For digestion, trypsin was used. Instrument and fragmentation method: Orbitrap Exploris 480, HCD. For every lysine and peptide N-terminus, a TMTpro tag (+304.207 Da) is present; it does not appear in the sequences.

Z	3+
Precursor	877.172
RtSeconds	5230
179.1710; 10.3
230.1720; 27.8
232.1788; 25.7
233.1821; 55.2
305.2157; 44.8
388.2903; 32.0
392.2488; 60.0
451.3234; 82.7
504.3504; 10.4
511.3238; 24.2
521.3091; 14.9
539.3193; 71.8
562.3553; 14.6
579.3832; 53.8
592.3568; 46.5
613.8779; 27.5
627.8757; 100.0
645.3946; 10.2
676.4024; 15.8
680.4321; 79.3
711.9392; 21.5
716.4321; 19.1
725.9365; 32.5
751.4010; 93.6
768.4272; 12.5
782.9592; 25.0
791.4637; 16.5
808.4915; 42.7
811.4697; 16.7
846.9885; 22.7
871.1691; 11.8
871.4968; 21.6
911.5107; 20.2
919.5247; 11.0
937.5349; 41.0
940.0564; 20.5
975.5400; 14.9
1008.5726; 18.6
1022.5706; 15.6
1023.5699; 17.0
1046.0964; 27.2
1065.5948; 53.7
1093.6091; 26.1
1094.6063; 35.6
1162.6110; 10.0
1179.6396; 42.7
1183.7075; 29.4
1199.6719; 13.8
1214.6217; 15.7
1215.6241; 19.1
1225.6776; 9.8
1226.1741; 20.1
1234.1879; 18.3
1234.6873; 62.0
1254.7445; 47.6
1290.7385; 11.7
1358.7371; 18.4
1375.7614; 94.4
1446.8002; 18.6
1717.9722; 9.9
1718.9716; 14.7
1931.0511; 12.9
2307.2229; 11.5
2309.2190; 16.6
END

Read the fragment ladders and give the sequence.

Converting the precursor at m/z 877.172 (3+) to neutral mass gives 2628.494 Da.

Start at 19.018 (water plus a proton) and follow the y series from the C-terminus:
y1 451.3234: +432.3056 = K(+304.21)
y2 579.3832: +128.0598 = Q
y3 680.4321: +101.0489 = T
y4 808.4915: +128.0594 = Q
y5 937.5349: +129.0434 = E
y6 1008.5726: +71.0377 = A
y7 1065.5948: +57.0222 = G
y8 1179.6396: +114.0448 = N
y10 1375.7614: +196.1218 = possibly P + V (order not shown)
y11 1446.8002: +71.0388 = A
Last y ion to whole peptide (MH+): 1182.70 = a gap of unknown composition

The b series is read from the N-terminus and starts from a proton (1.007):
b1 392.2488: +391.2415 = S with the terminal +304.21
b2 539.3193: +147.0705 = F
b4 751.4010: +212.0817 = possibly D + P (order not shown)
b5 1183.7075: +432.3065 = K(+304.21)
b6 1254.7445: +71.0370 = A

What the steps support is SF[212.0817 Da]KA[196.1218 Da]NGAEQTQK; they leave the rest open.

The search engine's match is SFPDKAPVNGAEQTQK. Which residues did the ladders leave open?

Gap 212.0817 -> PD (212.080)
Gap 196.1218 -> PV (196.121)
Whole peptide: calculated 2628.469 Da, measured 2628.494.

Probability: 99%
Fragment matches: whole tag (305.2157) | b1 (392.2488) | y1 (451.3234) | int KA (504.3504) | a2 (511.3238) | b2-H2O (521.3091) | b2 (539.3193) | y2-NH3 (562.3553) | y2 (579.3832) | b5++ (592.3568) | b6++ (627.8757) | int PDK (645.3946) | b7++ (676.4024) | y3 (680.4321) | int PDKA (716.4321) | b8++ (725.9365) | b4 (751.4010) | b9++ (782.9592) | y4-NH3 (791.4637) | y4 (808.4915) | b10++ (811.4697) | b11++ (846.9885) | prec-H2O+++ (871.1691) | prec-NH3+++ (871.4968) | b12++ (911.5107) | y5-H2O (919.5247) | y5 (937.5349) | y12++ (940.0564) | b13++ (975.5400) | y6 (1008.5726) | y14++ (1046.0964) | y7 (1065.5948) | y8-NH3 (1162.6110) | y8 (1179.6396) | b5 (1183.7075) | b6 (1254.7445) | y10-NH3 (1358.7371) | y10 (1375.7614) | y11 (1446.8002)